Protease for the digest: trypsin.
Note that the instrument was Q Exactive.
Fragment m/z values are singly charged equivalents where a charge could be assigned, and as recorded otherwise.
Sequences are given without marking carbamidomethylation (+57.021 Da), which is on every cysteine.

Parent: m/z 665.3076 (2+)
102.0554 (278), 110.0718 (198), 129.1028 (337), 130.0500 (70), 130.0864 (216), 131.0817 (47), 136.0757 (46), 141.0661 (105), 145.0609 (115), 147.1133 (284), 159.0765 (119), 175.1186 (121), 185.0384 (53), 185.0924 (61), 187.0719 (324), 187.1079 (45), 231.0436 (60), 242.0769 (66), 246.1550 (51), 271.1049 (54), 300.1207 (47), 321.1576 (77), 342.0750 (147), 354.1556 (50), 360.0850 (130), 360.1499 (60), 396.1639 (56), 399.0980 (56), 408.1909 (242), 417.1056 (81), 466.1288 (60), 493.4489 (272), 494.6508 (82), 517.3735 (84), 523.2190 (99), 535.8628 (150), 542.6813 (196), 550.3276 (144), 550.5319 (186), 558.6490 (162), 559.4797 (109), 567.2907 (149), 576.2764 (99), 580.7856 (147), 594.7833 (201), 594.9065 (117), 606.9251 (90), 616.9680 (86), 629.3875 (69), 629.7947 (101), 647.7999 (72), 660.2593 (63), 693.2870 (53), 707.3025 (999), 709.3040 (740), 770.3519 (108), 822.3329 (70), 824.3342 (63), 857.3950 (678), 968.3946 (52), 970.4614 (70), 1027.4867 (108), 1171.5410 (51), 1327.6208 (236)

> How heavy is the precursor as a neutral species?
By the relation M = (m/z − 1.00728) × 2, M is 1328.601 Da.

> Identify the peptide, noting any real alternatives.
ASGSGISGHNWEK
Match confidence: 90%

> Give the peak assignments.
imm E = 102.0554, imm H = 110.0718, y1-H2O = 129.1028, y1-NH3 = 130.0864, a2 = 131.0817, b2-H2O = 141.0661, y1 = 147.1133, b2 = 159.0765, b5 = 360.1499, int(SGHN) = 396.1639, y4 = 576.2764, y12++ = 629.7947, y6 = 770.3519, y7 = 857.3950, y8 = 970.4614, y9 = 1027.4867, y11 = 1171.5410

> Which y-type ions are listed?
y1, y4, y6, y7, y8, y9, y11 and y12.